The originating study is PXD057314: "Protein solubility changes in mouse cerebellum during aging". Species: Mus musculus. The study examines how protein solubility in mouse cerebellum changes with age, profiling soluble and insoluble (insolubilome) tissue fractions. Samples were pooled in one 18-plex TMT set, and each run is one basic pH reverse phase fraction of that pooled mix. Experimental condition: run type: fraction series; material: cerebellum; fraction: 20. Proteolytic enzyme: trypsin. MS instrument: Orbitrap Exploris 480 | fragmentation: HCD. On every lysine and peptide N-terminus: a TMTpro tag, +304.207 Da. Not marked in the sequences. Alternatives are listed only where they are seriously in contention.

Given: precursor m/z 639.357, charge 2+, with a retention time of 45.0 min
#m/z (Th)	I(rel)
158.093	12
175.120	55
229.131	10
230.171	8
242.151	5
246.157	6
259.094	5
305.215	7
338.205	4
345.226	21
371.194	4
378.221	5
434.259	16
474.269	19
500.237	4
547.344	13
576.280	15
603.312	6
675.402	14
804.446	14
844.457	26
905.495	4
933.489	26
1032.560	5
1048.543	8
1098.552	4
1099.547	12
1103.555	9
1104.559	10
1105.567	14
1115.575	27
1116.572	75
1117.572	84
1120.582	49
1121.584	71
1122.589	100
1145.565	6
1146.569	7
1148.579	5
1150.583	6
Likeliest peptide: ELQEEVAR
Conf.: firm
PTMs: only the fixed ones; Calculated mass: 1276.6948 Da; Share of listed intensity explained: 33%; Bonds covered: 7 of 7; Protein: Kinesin-like protein KIF1C (Kif1c, O35071); Residues: 365-372; Species: Mus musculus; Precursor neutral mass: 1276.699 Da; Order taken from the database: none
Fragment ions:
158.093  y1-NH3
175.120  y1
229.131  y2-NH3
246.157  y2
305.215  whole tag
345.226  y3
371.194  internal LQE
434.259  b1
474.269  y4
500.237  internal LQEE
547.344  b2
603.312  y5
675.402  b3
804.446  b4
844.457  y7
905.495  a5
933.489  b5
1032.560  b6